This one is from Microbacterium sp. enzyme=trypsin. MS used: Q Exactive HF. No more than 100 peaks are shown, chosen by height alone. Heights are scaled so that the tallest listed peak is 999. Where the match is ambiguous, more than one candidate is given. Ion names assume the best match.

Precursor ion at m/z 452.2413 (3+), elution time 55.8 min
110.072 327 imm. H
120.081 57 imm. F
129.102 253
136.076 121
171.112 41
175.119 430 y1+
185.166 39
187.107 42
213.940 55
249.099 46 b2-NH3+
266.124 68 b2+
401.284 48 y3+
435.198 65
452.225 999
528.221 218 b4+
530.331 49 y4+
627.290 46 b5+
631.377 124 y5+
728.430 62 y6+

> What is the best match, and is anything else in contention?
HQFDVPTELIR (prob. 99%)

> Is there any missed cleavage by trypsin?
Zero.

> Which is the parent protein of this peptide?
DUF1972 domain-containing protein (NMQ05_02745, A0ACD4B720, Microbacterium maritypicum), residues 164 to 174; number of other genes with the same peptide: 2.

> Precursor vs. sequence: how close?
Error in ppm: -1.5 (calculated m/z 452.2420).

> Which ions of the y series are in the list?
y1, y3, y4, y5 and y6.